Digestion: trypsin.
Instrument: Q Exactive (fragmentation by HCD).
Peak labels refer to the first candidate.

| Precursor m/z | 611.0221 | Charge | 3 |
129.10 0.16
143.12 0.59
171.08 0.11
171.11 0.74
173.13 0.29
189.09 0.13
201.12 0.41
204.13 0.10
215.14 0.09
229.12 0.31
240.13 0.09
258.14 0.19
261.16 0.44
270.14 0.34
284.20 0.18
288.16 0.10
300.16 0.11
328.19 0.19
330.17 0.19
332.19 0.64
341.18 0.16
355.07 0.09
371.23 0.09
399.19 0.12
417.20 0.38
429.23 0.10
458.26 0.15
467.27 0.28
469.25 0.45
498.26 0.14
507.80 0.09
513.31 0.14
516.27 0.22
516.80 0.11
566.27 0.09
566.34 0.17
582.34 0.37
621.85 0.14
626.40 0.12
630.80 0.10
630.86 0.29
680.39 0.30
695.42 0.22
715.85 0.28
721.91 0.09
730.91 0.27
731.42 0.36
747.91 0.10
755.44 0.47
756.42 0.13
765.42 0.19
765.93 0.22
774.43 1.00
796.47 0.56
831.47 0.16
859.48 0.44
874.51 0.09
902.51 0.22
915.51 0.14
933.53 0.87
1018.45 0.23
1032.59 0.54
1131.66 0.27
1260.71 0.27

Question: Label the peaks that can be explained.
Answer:
* 129.10 = y1-H2O
* 143.12 = a2
* 171.08 = int. ST-H2O
* 171.11 = b2
* 173.13 = int. IS-CO
* 189.09 = int. ST
* 201.12 = int. IS
* 204.13 = y2
* 215.14 = int. TI
* 229.12 = int. VE
* 240.13 = int. GIS-H2O
* 258.14 = int. GIS
* 261.16 = y3
* 270.14 = int. STV-H2O
* 284.20 = b3
* 288.16 = int. STV
* 328.19 = int. VEV
* 330.17 = int. TVE
* 332.19 = y4
* 371.23 = b4
* 417.20 = int. STVE
* 429.23 = int. TVEV
* 458.26 = y9-H2O 2+
* 467.27 = y9 2+
* 469.25 = y5
* 507.80 = y10-H2O 2+
* 516.80 = y10 2+
* 566.34 = y11 2+
* 582.34 = y6
* 621.85 = y12-H2O 2+
* 630.86 = y12 2+
* 680.39 = y13 2+
* 695.42 = y7
* 721.91 = y14-H2O 2+
* 730.91 = y14 2+
* 731.42 = y14 2+ isotope
* 765.42 = y15-H2O 2+
* 765.93 = y15-H2O 2+ isotope
* 774.43 = y15 2+
* 796.47 = y8
* 859.48 = y17 2+
* 915.51 = y9-H2O
* 933.53 = y9
* 1032.59 = y10
* 1131.66 = y11
* 1260.71 = y12

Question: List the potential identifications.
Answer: LGISTVEVVHTILHAGGK
Reliability: 0.99

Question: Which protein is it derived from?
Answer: DNA gyrase subunit B (gyrB, A3DHZ9, Acetivibrio thermocellus), residues 91 to 108.

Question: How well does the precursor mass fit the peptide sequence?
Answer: Taking 611.0194 as the calculated m/z, the error equals +4.4 ppm.

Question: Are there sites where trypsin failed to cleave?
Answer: None were missed.